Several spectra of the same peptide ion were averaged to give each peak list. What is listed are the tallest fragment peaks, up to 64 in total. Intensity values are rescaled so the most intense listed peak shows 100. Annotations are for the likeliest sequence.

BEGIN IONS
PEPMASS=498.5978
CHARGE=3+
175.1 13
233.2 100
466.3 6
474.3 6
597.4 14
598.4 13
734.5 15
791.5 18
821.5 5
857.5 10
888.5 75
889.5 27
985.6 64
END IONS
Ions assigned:
  597.4 y5
  734.5 y6
  791.5 y7
  888.5 y8
  985.6 y9
  466.3 y4-H2O
  233.2 a2
  889.5 y8 iso1
Likeliest peptide: FITFPPGHLYSSK
Posterior probability: 90%
Other contenders: nothing close
Mods: none; Elemental formula: C73H104N16O18; Monoisotopic mass: 1492.7715 Da; Share of listed intensity explained: 87%; Stretches of unproven order: F1-F4, L9-K13

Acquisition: In terms of species, the sample is from Zea mays. Fragmentation was carried out by HCD. Expect fragment mass errors of up to 0.5 m/z.